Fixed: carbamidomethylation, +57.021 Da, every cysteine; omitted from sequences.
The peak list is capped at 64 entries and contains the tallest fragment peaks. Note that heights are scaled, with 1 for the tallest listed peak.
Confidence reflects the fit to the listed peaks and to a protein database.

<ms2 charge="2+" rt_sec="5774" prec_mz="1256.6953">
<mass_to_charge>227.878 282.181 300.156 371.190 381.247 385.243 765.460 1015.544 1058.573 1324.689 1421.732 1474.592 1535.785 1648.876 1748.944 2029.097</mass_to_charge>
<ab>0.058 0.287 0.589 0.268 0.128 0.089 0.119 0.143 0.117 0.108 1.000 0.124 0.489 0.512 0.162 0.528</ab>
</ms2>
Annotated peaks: internal LAP = 282.181, b3 = 300.156, internal ADLA = 371.190, internal TGIL = 385.243, b8 = 765.460, y10 = 1058.573, y12 = 1324.689, y13 = 1421.732, y14 = 1535.785, y15 = 1648.876, y19 = 2029.097
Leading candidate: IADLAPAIVLNPHEETGILGEAIR
Conf.: highly likely
Modifications: none | Precursor mass error: +2.5 ppm | Bonds covered: 8 of 23 | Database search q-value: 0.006 | Protein match: 3beta-hydroxysteroid-dehydrogenase/decarboxylase isoform 1 (3BETAHSD/D1, Q9FX01) | Protein positions: 39-62 | Order not shown by the fragments: I1-D3, L4-A5, P6-I8, H13-E14, E15-R24

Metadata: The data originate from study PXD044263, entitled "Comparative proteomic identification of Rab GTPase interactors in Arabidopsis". organism=Arabidopsis thaliana. Sample details: strain: Col-0; material: roots; treatment: naphthyl acetic acid; dose: 5 µM; time: 3 days after treatment (17 days growth); medium: 0.3x Murashige and Skoog, 1% sucrose, liquid; extract: anti-GFP co-immunoprecipitation of crosslinked microsomes. Proteolysis: trypsin. Spectra from Q Exactive.